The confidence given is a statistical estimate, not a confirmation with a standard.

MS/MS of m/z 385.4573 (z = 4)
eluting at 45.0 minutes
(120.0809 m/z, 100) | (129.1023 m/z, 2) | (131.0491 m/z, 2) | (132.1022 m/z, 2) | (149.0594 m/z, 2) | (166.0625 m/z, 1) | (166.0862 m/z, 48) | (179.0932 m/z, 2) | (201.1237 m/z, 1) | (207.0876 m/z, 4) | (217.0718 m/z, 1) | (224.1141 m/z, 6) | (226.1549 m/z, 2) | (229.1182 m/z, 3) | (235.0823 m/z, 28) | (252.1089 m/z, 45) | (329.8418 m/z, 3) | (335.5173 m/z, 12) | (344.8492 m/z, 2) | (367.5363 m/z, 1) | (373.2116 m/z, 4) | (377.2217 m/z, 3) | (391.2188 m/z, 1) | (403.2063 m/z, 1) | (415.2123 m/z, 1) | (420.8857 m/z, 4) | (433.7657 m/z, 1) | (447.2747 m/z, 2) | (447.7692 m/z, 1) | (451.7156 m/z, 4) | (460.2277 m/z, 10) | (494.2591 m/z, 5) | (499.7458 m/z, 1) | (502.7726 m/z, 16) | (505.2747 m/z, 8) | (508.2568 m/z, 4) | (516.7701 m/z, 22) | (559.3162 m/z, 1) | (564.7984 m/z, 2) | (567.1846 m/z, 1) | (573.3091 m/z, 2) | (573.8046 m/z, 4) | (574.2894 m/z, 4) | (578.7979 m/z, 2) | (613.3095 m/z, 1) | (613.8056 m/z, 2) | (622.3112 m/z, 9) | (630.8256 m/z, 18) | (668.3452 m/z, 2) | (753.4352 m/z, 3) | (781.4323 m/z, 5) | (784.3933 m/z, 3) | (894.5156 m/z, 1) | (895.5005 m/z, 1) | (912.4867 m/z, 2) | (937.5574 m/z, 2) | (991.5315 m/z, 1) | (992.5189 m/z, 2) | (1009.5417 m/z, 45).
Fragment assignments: 166.0862 -> y1 +F; 252.1089 -> b2 +NH; 403.2063 -> b7 2+; 460.2277 -> b8 2+ +N; 516.7701 -> b9 2+ +I; 344.8492 -> b9 3+; 573.3091 -> b10 2+ +I; 630.8256 -> b11 2+ +D; 420.8857 -> b11 3+; 235.0823 -> b2-NH3; 451.7156 -> b8-NH3 2+; 508.2568 -> b9-NH3 2+; 564.7984 -> b10-NH3 2+; 622.3112 -> b11-NH3 2+; 224.1141 -> a2; 201.1237 -> internal-ID-CO; 226.1549 -> internal-PK; 229.1182 -> internal-ID; 668.3452 -> internal-PKGRDN; 120.0809 -> immonium F
Candidates, best first: {"NHPKGRDNIIDLF": "99%"}
Modifications: none; Precursor error: -0.0 ppm; Residues the ladder does not order: N1-H2, P3-D7

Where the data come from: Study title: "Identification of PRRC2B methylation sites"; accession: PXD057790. Source species: Homo sapiens. Sample conditions: strain: HEK 293T; extract: chymotrypsin digest. The sample was digested using chymotrypsin. Fragmentation: HCD; instrument: Q Exactive.